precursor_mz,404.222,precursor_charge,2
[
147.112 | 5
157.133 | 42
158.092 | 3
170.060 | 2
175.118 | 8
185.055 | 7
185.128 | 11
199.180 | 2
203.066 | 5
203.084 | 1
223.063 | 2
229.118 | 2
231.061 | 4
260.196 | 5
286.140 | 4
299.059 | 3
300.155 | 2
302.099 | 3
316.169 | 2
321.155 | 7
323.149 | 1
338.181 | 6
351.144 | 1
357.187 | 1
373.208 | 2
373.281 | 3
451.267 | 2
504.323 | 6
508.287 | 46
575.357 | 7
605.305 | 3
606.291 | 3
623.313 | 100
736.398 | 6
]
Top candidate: ALDGLYR - 99%
Modified residues: none
Theoretical neutral mass: 806.4287 Da
Explained intensity: 80%
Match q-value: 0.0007
Neutral mass: 806.429 Da
Cleavage: one end was not made by the enzyme
Annotated peaks: 157.133 a2 | 158.092 y1-NH3 | 175.118 y1 | 185.128 b2 | 229.118 int. LD | 286.140 int. LDG | 300.155 b3 | 321.155 y2-NH3 | 338.181 y2 | 451.267 y3 | 508.287 y4 | 605.305 y5-H2O | 606.291 y5-NH3 | 623.313 y5 | 736.398 y6

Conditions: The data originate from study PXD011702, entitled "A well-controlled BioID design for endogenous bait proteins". The sample under study is from Homo sapiens. HCT116 cells, doxorubicin 1 µM and biotin 50 µM for 24 h, RIPA lysis, streptavidin bead enrichment of biotinylated proteins, on-bead trypsin digestion, label-free LC-MS/MS on Q Exactive (HCD). Sample details: strain: HCT116; material: cells; treatment: doxorubicin and biotin; dose: doxorubicin 1 µM; biotin 50 µM; time: 24 h; medium: McCoy's 5A with dialyzed FBS; extract: streptavidin enrichment of biotinylated proteins. The digesting enzyme was trypsin. Note that the instrument was Q Exactive. Fragment peaks have been charge-reduced to 1+ wherever their charge could be determined.